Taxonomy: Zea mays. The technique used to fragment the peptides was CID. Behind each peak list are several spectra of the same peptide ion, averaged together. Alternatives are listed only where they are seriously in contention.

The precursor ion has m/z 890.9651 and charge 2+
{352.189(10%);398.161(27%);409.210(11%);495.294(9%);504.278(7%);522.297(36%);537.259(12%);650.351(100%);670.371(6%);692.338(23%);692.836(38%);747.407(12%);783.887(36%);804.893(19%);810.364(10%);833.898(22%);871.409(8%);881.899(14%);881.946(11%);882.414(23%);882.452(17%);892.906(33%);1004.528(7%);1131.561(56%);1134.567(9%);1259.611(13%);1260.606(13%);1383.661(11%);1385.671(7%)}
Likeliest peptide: TLHGLQPPEASIFENK, almost certain, 99%
PTMs: none
Formula: C80H125N21O25
Share of listed intensity explained: 56%
Order taken from the database: T1-L2, P8-S11, F13-K16
Explained peaks:
  352.189 b3
  409.210 b4
  504.278 b5-H2O
  522.297 b5
  537.259 y4
  650.351 b6
  747.407 b7
  783.887 y14++
  881.946 p-H2O++
  882.452 p-NH3++
  1131.561 b11
  1259.611 y11
  1260.606 y11 isotope